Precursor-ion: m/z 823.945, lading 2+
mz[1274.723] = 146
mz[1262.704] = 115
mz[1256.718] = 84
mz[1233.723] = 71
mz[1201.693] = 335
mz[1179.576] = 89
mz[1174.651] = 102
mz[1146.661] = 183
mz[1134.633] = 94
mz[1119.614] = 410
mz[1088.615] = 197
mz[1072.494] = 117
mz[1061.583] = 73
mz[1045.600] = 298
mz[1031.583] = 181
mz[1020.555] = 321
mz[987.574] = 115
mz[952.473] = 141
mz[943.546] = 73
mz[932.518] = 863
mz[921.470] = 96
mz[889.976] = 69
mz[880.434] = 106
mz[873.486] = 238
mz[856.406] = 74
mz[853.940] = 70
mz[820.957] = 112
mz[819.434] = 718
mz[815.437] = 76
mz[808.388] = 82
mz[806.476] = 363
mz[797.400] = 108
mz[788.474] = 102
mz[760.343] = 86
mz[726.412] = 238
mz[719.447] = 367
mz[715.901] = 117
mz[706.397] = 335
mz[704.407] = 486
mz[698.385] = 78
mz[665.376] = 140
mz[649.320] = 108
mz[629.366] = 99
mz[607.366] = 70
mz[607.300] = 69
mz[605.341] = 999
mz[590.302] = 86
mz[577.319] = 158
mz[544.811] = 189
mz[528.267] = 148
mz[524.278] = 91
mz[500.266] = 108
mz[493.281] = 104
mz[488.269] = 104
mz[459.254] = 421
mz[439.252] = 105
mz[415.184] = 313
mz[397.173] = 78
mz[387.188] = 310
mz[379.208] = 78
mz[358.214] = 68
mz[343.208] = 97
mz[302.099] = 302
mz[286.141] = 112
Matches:
  DEGLIVFFPGIPGSAK, probability 0.99
Theoretical neutral mass: 1645.8716 Da
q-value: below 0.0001
Measured neutral mass: 1645.875 Da
Order taken from the database: D1-G3, G10-I11, P12-K16
Peak identities: {"459.254": "y5", "1119.614": "y11", "1020.555": "y10", "415.184": "b4", "387.188": "a4", "302.099": "b3", "726.412": "y8", "873.486": "y9", "528.267": "b5", "629.366": "y7", "921.470": "b8", "397.173": "b4-H2O", "815.437": "precursor-NH3++"}

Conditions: Sample: Arabidopsis thaliana. Conditions of this sample: extract: IgG bead affinity purification, in-gel tryptic digest. The proteins underwent trypsin digestion. Acquisition was done on maXis.